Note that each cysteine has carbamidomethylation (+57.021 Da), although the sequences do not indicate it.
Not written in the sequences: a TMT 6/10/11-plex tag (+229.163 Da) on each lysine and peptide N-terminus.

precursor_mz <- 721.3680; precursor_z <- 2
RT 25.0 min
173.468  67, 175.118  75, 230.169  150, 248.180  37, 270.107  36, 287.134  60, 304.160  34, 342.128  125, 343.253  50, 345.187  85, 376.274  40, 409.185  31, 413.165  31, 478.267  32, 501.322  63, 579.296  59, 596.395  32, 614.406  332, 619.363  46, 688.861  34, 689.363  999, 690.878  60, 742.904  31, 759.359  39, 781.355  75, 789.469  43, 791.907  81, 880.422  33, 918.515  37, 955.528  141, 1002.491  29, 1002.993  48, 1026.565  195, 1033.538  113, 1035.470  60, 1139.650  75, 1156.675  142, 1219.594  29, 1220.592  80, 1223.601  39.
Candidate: LFEGIEDSM[+15.9949]R (very likely, 90%)
Calculated mass: 1440.7122 Da
Error: +6.4 ppm
Bond coverage: 6 of 9
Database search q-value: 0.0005
Taxon: Chaetomium thermophilum
Precursor neutral mass: 1440.721 Da
Residues the ladder does not order: F2-E3, G4-I5, S8-M9
Ion assignments: y1 = 175.118, intact tag = 230.169, b1 = 343.253, y3-CH4SO = 345.187, y3 = 409.185, b3 = 619.363, precursor-CH4SO^2 = 689.363, y7-CH4SO = 759.359, b5 = 789.469, b6 = 918.515, b7 = 1033.538, y9-CH4SO = 1035.470

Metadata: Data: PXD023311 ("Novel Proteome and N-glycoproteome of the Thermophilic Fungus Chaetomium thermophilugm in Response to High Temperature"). Species of origin: Thermochaetoides thermophila. Recorded for this sample: strain: CGMCC 3.17990; material: mycelium; medium: CCM medium; time: 3 days growth; temperature: 30, 50 and 55 °C mixed in one TMT set; fraction: 7. Protein cleavage by trypsin. Spectra were recorded on Q Exactive Plus using HCD fragmentation.